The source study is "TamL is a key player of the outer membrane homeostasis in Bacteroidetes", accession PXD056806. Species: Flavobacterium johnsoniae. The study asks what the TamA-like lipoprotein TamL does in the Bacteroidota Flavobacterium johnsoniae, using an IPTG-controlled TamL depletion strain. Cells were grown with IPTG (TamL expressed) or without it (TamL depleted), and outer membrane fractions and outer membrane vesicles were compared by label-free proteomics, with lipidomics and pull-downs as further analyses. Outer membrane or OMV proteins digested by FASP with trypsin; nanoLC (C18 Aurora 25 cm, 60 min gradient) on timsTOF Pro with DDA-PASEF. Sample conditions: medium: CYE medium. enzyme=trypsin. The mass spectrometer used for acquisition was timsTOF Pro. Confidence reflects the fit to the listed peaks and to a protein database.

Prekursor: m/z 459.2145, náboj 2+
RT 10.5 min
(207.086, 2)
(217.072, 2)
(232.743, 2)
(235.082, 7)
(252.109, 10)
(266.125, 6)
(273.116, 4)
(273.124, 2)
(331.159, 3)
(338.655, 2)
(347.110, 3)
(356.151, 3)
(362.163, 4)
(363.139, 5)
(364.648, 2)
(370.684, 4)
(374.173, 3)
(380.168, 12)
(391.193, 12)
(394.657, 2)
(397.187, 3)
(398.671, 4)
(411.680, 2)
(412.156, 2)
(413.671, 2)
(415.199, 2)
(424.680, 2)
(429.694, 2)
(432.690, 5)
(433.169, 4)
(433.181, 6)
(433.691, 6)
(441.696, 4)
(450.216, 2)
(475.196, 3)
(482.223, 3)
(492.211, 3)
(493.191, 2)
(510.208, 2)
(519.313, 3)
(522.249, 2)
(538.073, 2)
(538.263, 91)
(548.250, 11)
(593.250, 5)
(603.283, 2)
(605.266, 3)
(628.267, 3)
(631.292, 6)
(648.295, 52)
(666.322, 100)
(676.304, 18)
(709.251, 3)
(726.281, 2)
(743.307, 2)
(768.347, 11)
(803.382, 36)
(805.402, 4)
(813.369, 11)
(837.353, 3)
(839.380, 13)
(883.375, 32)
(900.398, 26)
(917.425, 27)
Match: NHQFTDR
Assignment confidence: 0.98
Modified residues: none | Calculated monoisotopic mass: 916.4151 Da | Error: -0.7 ppm | Matched intensity: 52% | Bond coverage: 5 of 6 | Neutral mass: 916.414 Da | Cleavage: one end was not made by the enzyme | Order not fixed by the main ion series: T5-D6
Ion assignments: b2-NH3 = 235.08 | b2 = 252.11 | internal HQ = 266.13 | y2-NH3 = 273.12 | b3-NH3 = 363.14 | b3 = 380.17 | y3 = 391.19 | internal QFTD = 492.21 | b4-NH3 = 510.21 | y4 = 538.26 | y5 = 666.32 | b6-NH3 = 726.28 | b6 = 743.31 | y6 = 803.38 | parent = 917.43